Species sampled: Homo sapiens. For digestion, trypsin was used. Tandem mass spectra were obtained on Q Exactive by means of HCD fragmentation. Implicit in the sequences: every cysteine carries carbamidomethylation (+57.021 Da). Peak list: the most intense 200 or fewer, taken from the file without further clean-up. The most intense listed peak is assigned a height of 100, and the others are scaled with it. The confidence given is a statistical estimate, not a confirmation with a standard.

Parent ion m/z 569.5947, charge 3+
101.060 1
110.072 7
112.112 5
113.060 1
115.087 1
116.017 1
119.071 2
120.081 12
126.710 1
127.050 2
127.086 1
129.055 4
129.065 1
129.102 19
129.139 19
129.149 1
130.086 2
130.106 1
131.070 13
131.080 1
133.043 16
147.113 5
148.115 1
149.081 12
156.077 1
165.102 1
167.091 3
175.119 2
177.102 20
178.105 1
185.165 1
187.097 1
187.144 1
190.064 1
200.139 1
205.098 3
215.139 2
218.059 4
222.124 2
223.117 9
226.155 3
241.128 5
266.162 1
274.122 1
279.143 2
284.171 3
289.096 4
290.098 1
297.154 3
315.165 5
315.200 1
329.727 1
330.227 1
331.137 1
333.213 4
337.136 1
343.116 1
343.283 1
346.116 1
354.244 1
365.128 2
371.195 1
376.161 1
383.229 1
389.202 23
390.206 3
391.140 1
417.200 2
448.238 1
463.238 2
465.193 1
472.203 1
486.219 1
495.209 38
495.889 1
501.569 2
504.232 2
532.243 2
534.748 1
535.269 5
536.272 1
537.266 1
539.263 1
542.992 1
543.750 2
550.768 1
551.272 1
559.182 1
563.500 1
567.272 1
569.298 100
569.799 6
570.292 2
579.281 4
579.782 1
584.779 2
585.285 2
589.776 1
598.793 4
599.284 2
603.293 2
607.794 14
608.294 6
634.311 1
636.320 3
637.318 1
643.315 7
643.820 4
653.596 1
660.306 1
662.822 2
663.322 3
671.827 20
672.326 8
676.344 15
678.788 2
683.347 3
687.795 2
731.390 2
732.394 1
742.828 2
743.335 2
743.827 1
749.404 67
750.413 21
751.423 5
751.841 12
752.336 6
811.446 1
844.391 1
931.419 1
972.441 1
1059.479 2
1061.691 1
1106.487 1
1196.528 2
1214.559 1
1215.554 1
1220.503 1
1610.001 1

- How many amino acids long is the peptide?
  Residues: 18.

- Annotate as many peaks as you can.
  - y1, 147.113
- y2, 284.171
- y7, 683.347
- y11^2, 550.768
- y12^2, 579.281
- y13^2, 607.794
- y14^2, 643.315
- y15^2, 671.827
- y16^2, 751.841
- b2, 205.098
- b3, 365.128
- y1-H2O, 129.102
- y1-NH3, 130.086
- y2-H2O, 266.162
- y5-H2O^2, 241.128
- y13-H2O^2, 598.793
- y13-NH3^2, 599.284
- y14-H2O^2, 634.311
- y15-H2O^2, 662.822
- y15-NH3^2, 663.322
- y16-H2O^2, 742.828
- a2, 177.102
- a3, 337.136
- int. CGA, 289.096
- int. CGAG, 346.116
- H immonium, 110.072
- F immonium, 120.081
- C(cam) immonium, 133.043
- y1 isotope, 148.115
- a2 isotope, 178.105
- int. CGA isotope, 290.098
- y11^2 isotope, 551.272
- y12^2 isotope, 579.782
- y13^2 isotope, 608.294
- y14^2 isotope, 643.820
- y15^2 isotope, 672.326
- y16-H2O^2 isotope, 743.335
- y16^2 isotope, 752.336

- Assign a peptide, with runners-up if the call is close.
  GFCGAGGSSSRPSAGSHK
Reliability: 0.99
Runners-up: none in contention

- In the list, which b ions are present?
  b2 and b3.

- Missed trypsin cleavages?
  None were missed.